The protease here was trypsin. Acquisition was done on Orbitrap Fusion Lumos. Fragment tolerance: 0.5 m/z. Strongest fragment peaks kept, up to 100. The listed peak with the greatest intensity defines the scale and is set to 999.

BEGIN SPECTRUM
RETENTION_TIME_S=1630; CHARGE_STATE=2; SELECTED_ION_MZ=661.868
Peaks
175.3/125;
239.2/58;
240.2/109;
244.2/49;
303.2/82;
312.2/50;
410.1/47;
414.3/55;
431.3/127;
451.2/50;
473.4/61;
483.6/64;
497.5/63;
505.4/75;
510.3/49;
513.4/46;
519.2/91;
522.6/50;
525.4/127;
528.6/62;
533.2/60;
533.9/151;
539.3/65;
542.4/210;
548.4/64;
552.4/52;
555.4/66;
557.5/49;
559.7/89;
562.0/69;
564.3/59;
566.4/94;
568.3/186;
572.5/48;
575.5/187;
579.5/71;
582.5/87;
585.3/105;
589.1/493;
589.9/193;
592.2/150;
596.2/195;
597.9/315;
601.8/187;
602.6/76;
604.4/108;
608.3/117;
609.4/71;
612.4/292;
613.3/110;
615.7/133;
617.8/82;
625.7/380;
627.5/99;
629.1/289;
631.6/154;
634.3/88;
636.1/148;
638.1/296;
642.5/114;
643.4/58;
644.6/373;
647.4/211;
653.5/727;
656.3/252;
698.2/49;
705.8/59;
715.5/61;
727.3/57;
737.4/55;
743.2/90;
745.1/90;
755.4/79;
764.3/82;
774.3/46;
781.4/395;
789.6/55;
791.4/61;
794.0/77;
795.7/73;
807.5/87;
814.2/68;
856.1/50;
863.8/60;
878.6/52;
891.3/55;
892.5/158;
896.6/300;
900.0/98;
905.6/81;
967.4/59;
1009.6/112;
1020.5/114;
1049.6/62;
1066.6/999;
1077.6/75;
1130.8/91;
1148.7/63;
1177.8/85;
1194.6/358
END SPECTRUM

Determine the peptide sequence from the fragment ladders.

Since the precursor at m/z 661.868 has charge 2+, its neutral mass is 1321.721 Da.

y series, C-terminal end first, starting from the mass of water plus a proton (19.018):
y1 175.3: +156.3 = R
y2 303.2: +127.9 = K/Q
y3 431.3: +128.1 = K/Q
y4 568.3: +137.0 = H
y6 781.4: +213.1 = a gap that fits G + R, or N + V (order open)
y7 896.6: +115.2 = D
y8 1009.6: +113.0 = L/I
y9 1066.6: +57.0 = G
y10 1194.6: +128.0 = K/Q
From the end of the y ladder to the whole peptide (MH+): 128.1 = K/Q

b series, read from the N-terminus, starting from a proton (1.007):
b 542.4: +541.4 = a gap, left open
b 656.3: +113.9 = N
b 755.4: +99.1 = V
b 892.5: +137.1 = H
b 1020.5: +128.0 = K/Q
b 1148.7: +128.2 = K/Q
From the last b ion to the whole peptide (MH+ - H2O): 156.0 = R

KQGLDNVHKQR is the matched peptide, and its calculated mass is 1321.721 Da. Caveat: nothing in these steps tells L from I or K from Q.

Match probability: 99%
Assigned peaks:
175.3: y1
239.2: b2-H2O
240.2: b2-NH3
303.2: y2
414.3: y3-NH3
431.3: y3
505.4: y8 2+
533.9: y9 2+
542.4: b5
568.3: y4
597.9: y10 2+
656.3: b6
737.4: b7-H2O
755.4: b7
781.4: y6
878.6: y7-H2O
892.5: b8
896.6: y7
1009.6: y8
1020.5: b9
1049.6: y9-NH3
1066.6: y9
1148.7: b10
1194.6: y10